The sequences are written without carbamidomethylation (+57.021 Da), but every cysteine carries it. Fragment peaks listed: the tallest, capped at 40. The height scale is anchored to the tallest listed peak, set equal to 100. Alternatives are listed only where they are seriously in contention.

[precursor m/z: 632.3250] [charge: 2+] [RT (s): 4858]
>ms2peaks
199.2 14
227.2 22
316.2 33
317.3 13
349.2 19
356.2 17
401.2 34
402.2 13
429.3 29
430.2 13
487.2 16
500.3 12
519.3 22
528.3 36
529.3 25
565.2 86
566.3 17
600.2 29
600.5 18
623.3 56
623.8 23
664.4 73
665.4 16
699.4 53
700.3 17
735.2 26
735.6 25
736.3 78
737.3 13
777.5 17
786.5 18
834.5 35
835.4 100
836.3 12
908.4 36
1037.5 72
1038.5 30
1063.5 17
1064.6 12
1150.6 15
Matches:
#1 ILEMLVSEDSK [99%]
Mods: none; Formula: C54H94N12O20S; Calculated mass: 1262.6428 Da; Precursor error: -5.8 ppm; Bonds covered: 8 of 10; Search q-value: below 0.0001; From protein: Eukaryotic peptide chain release factor GTP-binding subunit (AB1Y20_011655, A0AB34IKF1); Residues: 781-791
Fragment ions: 199.2 a2; 227.2 b2; 349.2 y3; 356.2 b3; 487.2 b4; 519.3 y9^2+; 565.2 y5; 566.3 y5 isotope; 600.5 b5; 623.3 precursor-18^2+; 664.4 y6; 665.4 y6 isotope; 699.4 b6; 700.3 b6 isotope; 777.5 y7; 786.5 b7; 908.4 y8; 1037.5 y9; 1038.5 y9 isotope; 1150.6 y10

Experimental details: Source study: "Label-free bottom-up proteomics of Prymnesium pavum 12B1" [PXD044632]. Derived from Prymnesium parvum. Conditions of this sample: strain: 12B1; material: lyophilized cell pellet; extract: tryptic peptides (urea/SDS lysate). The enzyme used for digestion was trypsin. The instrument was Orbitrap Fusion, and the fragmentation method was CID. Fragment m/z values are accurate only to about 0.5.